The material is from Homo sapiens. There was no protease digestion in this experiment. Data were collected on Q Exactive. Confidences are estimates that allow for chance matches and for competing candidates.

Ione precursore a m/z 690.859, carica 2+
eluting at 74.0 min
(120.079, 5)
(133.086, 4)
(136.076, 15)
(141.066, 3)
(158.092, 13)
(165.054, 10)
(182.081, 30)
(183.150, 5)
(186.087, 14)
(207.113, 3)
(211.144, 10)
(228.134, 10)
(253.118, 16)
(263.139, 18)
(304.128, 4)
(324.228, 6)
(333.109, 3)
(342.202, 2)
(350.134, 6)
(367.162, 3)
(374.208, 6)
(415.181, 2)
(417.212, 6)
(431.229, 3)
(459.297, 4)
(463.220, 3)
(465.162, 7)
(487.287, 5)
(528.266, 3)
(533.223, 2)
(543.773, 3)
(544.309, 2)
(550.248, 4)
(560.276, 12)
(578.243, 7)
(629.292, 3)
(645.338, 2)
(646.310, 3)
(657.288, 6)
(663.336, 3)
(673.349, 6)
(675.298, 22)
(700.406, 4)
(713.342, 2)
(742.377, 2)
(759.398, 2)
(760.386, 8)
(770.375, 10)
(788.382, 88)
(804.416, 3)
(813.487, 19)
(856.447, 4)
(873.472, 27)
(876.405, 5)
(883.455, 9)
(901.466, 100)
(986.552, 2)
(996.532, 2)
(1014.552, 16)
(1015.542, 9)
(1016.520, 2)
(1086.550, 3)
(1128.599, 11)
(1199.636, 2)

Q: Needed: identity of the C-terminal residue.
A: Tyrosine (Y).

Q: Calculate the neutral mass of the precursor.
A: 1379.703 Da, where the mass equals 2 times (m/z − 1.00728).

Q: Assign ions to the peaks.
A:
- y1 +Y, 182.08
- y2 +A, 253.12
- y3 +N, 367.16
- b2 +LP, 211.14
- b3 +I, 324.23
- b4 +Y, 487.29
- b5 +G, 544.31
- b7 +ED, 788.38
- b8 +I, 901.47
- b9 +I, 1014.55
- b10 +N, 1128.60
- b11 +A, 1199.64
- y3-NH3, 350.13
- y4-NH3, 463.22
- y8-H2O, 876.41
- b7-H2O, 770.38
- b8-H2O, 883.46
- b9-H2O, 996.53
- a2, 183.15
- a4, 459.30
- a7, 760.39
- a8, 873.47
- a9, 986.55
- int NA-CO, 158.09
- int NA, 186.09
- int IN, 228.13
- int DII, 342.20
- int PIY, 374.21
- int GEDI, 415.18
- int PIYG, 431.23
- int YGED, 465.16
- int PIYGED, 675.30
- imm. Y, 136.08

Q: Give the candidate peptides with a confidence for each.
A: LPIYGEDIINAY, very high

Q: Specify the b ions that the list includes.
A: b2, b3, b4, b5, b7, b8, b9, b10 and b11.

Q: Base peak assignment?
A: m/z 901.466: b8, the first 8 residues (LPIYGEDI), charge 1+.

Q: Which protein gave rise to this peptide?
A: Unconventional myosin-Va (MYO5A, Q9Y4I1), residues 116 to 127.

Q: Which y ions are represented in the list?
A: y1, y2 and y3.